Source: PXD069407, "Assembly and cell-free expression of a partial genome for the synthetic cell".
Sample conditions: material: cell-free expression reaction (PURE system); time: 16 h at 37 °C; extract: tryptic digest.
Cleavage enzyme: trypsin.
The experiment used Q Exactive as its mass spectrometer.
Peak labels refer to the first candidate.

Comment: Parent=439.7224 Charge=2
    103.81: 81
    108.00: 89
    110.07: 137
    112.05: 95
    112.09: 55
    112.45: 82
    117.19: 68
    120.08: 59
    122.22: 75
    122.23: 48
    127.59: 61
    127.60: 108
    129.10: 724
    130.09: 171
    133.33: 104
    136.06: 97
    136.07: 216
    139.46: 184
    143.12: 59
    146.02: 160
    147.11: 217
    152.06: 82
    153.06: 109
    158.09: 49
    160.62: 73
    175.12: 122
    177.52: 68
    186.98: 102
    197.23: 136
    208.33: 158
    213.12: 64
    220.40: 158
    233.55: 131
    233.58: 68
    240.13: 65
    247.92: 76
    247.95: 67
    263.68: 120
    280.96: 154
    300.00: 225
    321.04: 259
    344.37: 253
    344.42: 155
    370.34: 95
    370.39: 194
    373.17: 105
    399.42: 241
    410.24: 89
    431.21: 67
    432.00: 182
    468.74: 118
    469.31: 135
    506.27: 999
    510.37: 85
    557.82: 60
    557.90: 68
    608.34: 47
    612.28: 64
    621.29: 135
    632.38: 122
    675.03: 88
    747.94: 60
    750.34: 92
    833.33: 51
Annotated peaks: y1 (175.12); y4 (506.27); y5 (621.29); y6 (750.34); b3 (373.17); y1-NH3 (158.09); b2-H2O (240.13); precursor-NH3²⁺ (431.21); Imm-R-NH3 (112.09); Imm-F (120.08)
Call: KEDPSFR
How sure: high
PTMs: none
Elemental formula: C38H59N11O13
Mass error: +1.0 ppm
Explained intensity: 20%
Backbone bonds with an ion: 4 of 6
Neutral mass: 877.430 Da
Peptide ends: one end was not made by the enzyme
Order not shown by the fragments: P4-F6